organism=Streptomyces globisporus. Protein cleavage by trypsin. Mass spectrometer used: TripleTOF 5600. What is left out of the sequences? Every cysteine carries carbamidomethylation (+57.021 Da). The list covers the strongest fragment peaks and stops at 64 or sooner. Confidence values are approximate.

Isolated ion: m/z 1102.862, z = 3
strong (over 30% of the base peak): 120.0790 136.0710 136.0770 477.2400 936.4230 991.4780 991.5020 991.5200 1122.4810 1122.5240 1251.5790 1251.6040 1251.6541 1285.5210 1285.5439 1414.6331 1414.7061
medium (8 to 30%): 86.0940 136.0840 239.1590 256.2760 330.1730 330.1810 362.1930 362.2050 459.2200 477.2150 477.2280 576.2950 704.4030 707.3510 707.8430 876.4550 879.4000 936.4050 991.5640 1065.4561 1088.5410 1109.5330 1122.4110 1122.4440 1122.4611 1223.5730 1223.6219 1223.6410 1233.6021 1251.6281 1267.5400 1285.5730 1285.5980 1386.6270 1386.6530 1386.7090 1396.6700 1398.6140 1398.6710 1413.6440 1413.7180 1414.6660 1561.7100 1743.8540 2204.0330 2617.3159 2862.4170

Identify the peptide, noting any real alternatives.
  TGLYLRGDDPYYFLSFLYGEGGDMVDAGSK (prob. 0.90)

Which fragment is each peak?
- imm(L/I), 86.0940
- imm(F), 120.0790
- imm(Y), 136.0770
- y4+, 362.2050
- y5-H2O+, 459.2200
- y5+, 477.2280
- y6+, 576.2950
- b6+, 704.4030
- y7+, 707.3510
- b12++, 707.8430
- b8+, 876.4550
- y9+, 879.4000
- y10+, 936.4050
- b9+, 991.4780
- y11+, 1065.4561
- b10+, 1088.5410
- y12+, 1122.4810
- b11-H2O+, 1233.6021
- b11+, 1251.6040
- y13-H2O+, 1267.5400
- y13+, 1285.5439
- b12-H2O+, 1396.6700
- y14+, 1398.6140
- b12+, 1414.6660
- b13+, 1561.7100
- b15-H2O+, 1743.8540

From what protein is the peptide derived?
Extracellular solute-binding protein (D3105_20655, A0A423UWS5), residues 191 to 220; number of other genes with the same peptide: 1.